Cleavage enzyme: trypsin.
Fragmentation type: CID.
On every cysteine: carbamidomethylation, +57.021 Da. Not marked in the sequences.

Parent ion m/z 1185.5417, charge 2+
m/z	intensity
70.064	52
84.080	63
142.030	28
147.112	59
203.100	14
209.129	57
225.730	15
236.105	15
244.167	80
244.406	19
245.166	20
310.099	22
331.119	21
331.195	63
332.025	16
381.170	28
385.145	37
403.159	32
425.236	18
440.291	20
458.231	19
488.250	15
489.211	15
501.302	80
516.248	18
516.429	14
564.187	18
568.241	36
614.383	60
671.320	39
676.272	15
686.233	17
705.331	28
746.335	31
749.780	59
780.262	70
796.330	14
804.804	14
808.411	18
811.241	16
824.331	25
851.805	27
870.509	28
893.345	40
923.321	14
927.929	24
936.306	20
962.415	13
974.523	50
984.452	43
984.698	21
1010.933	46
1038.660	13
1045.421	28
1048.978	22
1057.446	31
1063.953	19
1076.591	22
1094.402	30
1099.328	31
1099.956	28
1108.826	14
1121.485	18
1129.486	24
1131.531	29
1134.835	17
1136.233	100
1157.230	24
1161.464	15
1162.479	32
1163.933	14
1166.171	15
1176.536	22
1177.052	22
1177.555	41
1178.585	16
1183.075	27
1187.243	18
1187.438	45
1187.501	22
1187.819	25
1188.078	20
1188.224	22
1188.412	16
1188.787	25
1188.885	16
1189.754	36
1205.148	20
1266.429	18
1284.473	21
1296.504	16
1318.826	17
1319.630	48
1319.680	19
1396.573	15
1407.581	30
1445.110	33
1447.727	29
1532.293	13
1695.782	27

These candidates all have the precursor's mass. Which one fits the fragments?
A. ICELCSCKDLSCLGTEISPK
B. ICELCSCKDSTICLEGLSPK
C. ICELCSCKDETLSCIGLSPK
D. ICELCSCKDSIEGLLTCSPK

The answer is C.

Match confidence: very high, 99%
Interpreted peaks: y1 (147.11), y2 (244.17), y3 (331.20), y5 (501.30), y6 (614.38), y9 (974.52), y12 (1319.63), y13 (1447.73), y16++ (927.93), y17++ (984.45), y18++ (1048.98), b3 (403.16), b4 (516.25), b5 (676.27), b7 (923.32), b11 (1396.57), b18++ (1063.95), b3-H2O (385.15), a4 (488.25), parent-H2O++ (1176.54), parent-NH3++ (1177.05), immonium P (70.06), immonium K-NH3 (84.08), parent-NH3++ iso1 (1177.56)